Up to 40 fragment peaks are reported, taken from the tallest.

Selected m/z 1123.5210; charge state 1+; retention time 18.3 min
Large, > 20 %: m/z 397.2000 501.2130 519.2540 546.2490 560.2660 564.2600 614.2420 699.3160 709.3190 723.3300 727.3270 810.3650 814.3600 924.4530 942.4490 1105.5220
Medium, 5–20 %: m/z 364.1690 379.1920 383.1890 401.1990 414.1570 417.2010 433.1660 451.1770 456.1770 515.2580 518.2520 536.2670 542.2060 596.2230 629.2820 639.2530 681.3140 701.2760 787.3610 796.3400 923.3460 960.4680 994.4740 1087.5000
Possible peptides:
1. EAISYYSKY - secure
PTMs: none; Chemical formula: C53H74N10O17; Precursor mass error: -8.6 ppm; Matched intensity: 68%; Cleavages seen: 7 of 8; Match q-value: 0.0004; Protein match: Trafficking protein particle complex subunit 9 (TRAPPC9, Q96Q05); Protein positions: 329-337; Residues the ladder does not order: A2-I3
Fragment annotation:
1105.5220: precursor-H2O
560.2660: y4
810.3650: y6
723.3300: y5
727.3270: b6
924.4530: b8-H2O
546.2490: b5-H2O
814.3600: b7
942.4490: b8
709.3190: b6-H2O
397.2000: y3
564.2600: b5
383.1890: b4-H2O
994.4740: y8
379.1920: y3-H2O
536.2670: a5
796.3400: b7-H2O
414.1570: SYY internal
401.1990: b4

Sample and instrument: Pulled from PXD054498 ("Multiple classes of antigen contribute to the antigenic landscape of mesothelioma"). The sample analysed here came from Homo sapiens. Sample conditions: material: pleural effusion cells; clinical group: epithelioid malignant pleural mesothelioma; extract: HLA class I peptides (W6/32 immunoprecipitation). Digestion enzyme: none used. The mass spectrometer was Bruker Daltonics timsTOF series.